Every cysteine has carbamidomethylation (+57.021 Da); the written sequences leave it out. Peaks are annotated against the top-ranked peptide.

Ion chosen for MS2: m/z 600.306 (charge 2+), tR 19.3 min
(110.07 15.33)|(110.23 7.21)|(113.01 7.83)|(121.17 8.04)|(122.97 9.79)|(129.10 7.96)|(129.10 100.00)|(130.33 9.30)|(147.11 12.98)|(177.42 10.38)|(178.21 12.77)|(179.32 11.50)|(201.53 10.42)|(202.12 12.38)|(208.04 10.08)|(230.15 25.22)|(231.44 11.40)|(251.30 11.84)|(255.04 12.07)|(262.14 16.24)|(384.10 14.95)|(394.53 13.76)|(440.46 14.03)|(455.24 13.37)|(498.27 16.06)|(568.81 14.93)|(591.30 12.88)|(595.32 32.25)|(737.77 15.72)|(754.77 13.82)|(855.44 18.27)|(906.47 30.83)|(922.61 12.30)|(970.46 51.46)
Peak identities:
- immonium H, 110.07
- y1-H2O+, 129.10
- y1+, 147.11
- b2+, 230.15
- y2+, 262.14
- y4+, 498.27
- precursor-H2O++, 591.30
- y5+, 595.32
- y7+, 855.44
- y8-CH4SO+, 906.47
- y8+, 970.46
Peptide call: TKDIM(+15.99)PHVDK
Confidence: firm
Intensity explained: 55%; Cleavages seen: 6 of 9; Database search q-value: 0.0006; Protein: GTP cyclohydrolase (Fjoh_2421, A5FH77); Precursor neutral mass: 1198.597 Da; Order not fixed by the main ion series: T1-K2, I4-M5, H7-V8

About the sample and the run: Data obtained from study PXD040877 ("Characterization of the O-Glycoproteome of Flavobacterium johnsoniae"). Sample source (organism): Flavobacterium johnsoniae UW101. Cleavage enzyme: trypsin. MS instrument: Orbitrap Fusion Lumos.